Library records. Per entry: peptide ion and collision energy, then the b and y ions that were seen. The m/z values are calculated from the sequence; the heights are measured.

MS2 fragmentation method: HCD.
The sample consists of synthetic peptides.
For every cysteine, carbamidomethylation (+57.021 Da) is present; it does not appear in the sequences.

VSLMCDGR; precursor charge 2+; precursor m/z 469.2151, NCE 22
    187.108:501 b2
    232.140:112 y2
    300.192:190 b3
    319.623:47 y5²⁺
    347.167:110 y3
    376.165:699 y6²⁺
    419.681:287 y7²⁺
    431.232:111 b4
    507.198:740 y4
    638.238:999 y5
    751.323:896 y6
    838.355:783 y7

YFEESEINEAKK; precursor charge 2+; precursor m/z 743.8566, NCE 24
    147.113:153 y1
    275.208:91 y2
    311.139:675 b2
    346.245:109 y3
    440.182:306 b3
    475.287:28 y4
    524.269:41 y9²⁺
    569.224:216 b4
    588.791:579 y10²⁺
    656.256:26 b5
    662.325:600 y11²⁺
    702.414:281 y6
    785.299:106 b6
    831.457:216 y7
    898.383:36 b7
    918.489:630 y8
    1047.532:718 y9
    1141.468:76 b9
    1176.574:999 y10
    1212.505:34 b10
    1323.643:40 y11

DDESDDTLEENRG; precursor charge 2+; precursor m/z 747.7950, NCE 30
    231.061:725 b2
    232.140:99 y2
    346.183:433 y3
    360.104:410 b3
    475.226:583 y4
    604.269:999 y5
    717.353:646 y6
    818.400:574 y7
    933.427:443 y8
    1048.454:474 y9
    1135.486:636 y10

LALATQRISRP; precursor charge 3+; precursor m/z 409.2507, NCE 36
    116.071:141 y1
    185.128:465 b2
    359.204:69 y3
    429.251:155 y7²⁺
    464.770:398 y8²⁺
    472.288:148 y4
    521.312:999 y9²⁺
    556.830:851 y10²⁺

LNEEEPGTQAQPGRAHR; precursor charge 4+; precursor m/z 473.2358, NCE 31
    175.119:335 y1
    228.134:317 b2
    347.199:330 y6²⁺
    357.177:115 b3
    383.215:61 y3
    411.228:171 y7²⁺
    425.894:332 y12³⁺
    446.747:976 y8²⁺
    486.219:141 b4
    510.776:999 y9²⁺
    561.300:372 y10²⁺
    589.810:499 y11²⁺
    615.262:244 b5
    638.337:471 y12²⁺
    769.336:68 b7

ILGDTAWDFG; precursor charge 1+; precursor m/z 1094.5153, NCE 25
    223.108:56 y2
    227.175:51 b2
    284.197:13 b3
    338.135:34 y3
    399.224:140 b4
    500.271:178 b5
    524.214:256 y4
    571.309:750 b6
    595.251:85 y5
    696.299:90 y6
    757.388:627 b7
    811.326:14 y7
    868.347:145 y8
    872.415:999 b8
    981.431:66 y9
    1019.483:483 b9

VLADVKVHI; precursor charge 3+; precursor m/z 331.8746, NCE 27
    132.102:227 y1
    213.160:245 b2
    269.161:999 y2
    284.197:41 b3
    298.200:558 y5²⁺
    355.713:254 y6²⁺
    368.229:434 y3
    391.232:480 y7²⁺
    399.224:56 b4
    447.774:168 y8²⁺
    496.324:503 y4
    595.393:274 y5
    626.387:32 b6
    710.420:423 y6
    781.457:315 y7

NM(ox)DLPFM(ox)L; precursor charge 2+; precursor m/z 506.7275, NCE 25
    132.102:335 y1
    262.086:166 b2
    279.137:388 y2
    377.113:261 b3
    426.206:125 y3
    490.197:447 b4
    523.258:302 y4
    587.249:237 b5
    734.318:999 b6
    881.353:187 b7

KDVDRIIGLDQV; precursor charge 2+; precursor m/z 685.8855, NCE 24
    244.129:124 b2
    246.145:329 y2
    361.172:258 y3
    531.277:206 y5
    563.317:448 b10²⁺
    627.346:999 b11²⁺
    644.361:184 y6
    727.410:188 b6
    840.494:492 b7
    1010.599:336 b9
    1125.626:534 b10
    1127.642:204 y10
    1242.669:159 y11

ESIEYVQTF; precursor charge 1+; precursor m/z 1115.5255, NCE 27
    166.086:241 y1
    217.082:87 b2
    267.134:110 y2
    330.166:378 b3
    395.193:510 y3
    459.209:795 b4
    622.272:999 b5
    657.324:157 y5
    721.340:601 b6
    849.399:230 b7
    950.447:205 b8